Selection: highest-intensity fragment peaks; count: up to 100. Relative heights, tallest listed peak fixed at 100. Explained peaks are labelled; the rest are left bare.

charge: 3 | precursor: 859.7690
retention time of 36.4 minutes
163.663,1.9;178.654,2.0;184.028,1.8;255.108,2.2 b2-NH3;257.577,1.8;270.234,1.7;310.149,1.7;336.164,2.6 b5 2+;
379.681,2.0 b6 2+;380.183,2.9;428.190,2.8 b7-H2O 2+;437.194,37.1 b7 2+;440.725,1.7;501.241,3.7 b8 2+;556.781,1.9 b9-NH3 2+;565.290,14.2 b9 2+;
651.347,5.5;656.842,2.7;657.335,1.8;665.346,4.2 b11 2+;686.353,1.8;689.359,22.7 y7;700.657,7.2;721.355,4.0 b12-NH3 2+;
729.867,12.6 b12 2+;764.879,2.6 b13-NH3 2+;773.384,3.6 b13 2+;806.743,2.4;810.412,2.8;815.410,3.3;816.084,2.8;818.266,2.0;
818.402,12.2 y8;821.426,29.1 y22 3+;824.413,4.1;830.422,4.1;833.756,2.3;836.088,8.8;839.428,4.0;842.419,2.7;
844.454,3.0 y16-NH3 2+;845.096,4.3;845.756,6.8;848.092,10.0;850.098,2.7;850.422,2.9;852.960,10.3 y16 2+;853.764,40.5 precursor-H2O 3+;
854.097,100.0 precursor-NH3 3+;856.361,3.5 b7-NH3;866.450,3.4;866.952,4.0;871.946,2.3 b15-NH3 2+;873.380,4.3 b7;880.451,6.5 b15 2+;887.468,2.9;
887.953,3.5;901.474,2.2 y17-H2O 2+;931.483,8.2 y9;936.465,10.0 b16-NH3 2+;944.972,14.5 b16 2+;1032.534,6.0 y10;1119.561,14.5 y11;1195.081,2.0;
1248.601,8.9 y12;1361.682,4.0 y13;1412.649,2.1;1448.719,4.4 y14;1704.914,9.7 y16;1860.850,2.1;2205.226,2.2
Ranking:
1) DRRNESDKKSIESTIEPSSRTAA | high, 99%
Modifications: none | Formula: C103H177N35O42 | Precursor mass error: +2.4 ppm | Intensity explained: 77% | Bond coverage: 13 of 22 | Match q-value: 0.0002 | Taxon: Trichoplusia ni | Precursor neutral mass: 2576.285 Da

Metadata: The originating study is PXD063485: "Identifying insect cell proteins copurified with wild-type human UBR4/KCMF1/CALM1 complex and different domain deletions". Sample origin: Trichoplusia ni. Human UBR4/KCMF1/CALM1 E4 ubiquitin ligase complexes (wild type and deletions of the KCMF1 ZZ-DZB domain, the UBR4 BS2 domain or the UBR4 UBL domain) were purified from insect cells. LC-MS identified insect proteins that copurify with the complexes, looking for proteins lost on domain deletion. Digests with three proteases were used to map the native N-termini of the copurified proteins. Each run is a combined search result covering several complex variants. The sample: strain: High Five cells; material: purified recombinant human UBR4/KCMF1/CALM1 complex with copurified insect proteins; extract: HisTrap affinity and size-exclusion purification. Peptides were produced with Asp-N as the protease. Spectra were recorded on Orbitrap Exploris 480 using HCD fragmentation.